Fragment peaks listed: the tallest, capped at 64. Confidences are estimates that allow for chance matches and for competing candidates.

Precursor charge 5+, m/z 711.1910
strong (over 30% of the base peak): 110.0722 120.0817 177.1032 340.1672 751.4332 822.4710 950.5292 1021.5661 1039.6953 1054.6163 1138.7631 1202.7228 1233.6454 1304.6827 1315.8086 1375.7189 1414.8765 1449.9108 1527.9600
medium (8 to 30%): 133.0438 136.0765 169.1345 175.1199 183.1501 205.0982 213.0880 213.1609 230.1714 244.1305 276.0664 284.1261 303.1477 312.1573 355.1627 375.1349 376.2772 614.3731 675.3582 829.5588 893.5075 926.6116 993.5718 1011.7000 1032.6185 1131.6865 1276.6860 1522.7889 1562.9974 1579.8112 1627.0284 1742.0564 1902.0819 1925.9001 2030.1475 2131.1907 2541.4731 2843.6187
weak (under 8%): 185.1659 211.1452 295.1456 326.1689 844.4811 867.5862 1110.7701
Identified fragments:
- y1 +R, 175.1199
- y5, 675.3582
- y6 +K[TMT6plex], 1032.6185
- y7 +V, 1131.6865
- y8 +A, 1202.7228
- y9 +L, 1315.8086
- y10 +V, 1414.8765
- y11 +L, 1527.9600
- y12 +V, 1627.0284
- y13 +D, 1742.0564
- y14 +C[Carbamidomethyl], 1902.0819
- y16 +GA, 2030.1475
- b4, 614.3731
- b5 +H, 751.4332
- b6 +A, 822.4710
- b7 +A, 893.5075
- b8 +G, 950.5292
- b9 +A, 1021.5661
- b11 +PD, 1233.6454
- b12 +A, 1304.6827
- b13 +A, 1375.7189
- b14 +F, 1522.7889
- b15 +G, 1579.8112
- b18 +AC[Carbamidomethyl]D, 1925.9001
- a9, 993.5718
- a12, 1276.6860
- int. FG-CO, 177.1032
- int. VL-CO, 185.1659
- int. FG, 205.0982
- int. PD, 213.0880
- int. VL, 213.1609
- int. C[Carbamidomethyl]D, 276.0664
- int. APD, 284.1261
- int. APDA, 355.1627
- int. C[Carbamidomethyl]DV, 375.1349
- imm H, 110.0722
- imm F, 120.0817
- imm C(cam), 133.0438
- tag ion, 230.1714
Interpretation: [TMT6plex]-DLGVHAAGAPDAAFGAC[Carbamidomethyl]DVLVLAVK[TMT6plex]PQQFR
Match confidence: 0.99
Modifications: a TMT 6/10/11-plex tag on the N-terminus, carbamidomethylation on C17 and a TMT 6/10/11-plex tag on K25 | Molecular formula: C154[13C]8H257N41[15N]2O44S | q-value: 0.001 | Taxon: Cupriavidus necator | Stretches of unproven order: D1-V4, P10-D11, P26-F29

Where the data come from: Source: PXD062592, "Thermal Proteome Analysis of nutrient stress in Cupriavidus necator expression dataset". The sample comes from Cupriavidus necator H16. Sample conditions: strain: H16; material: cells. The proteins underwent trypsin digestion. The instrument was Q Exactive. The peak lists were processed by MaxQuant, which moves fragments of known charge to their 1+ m/z.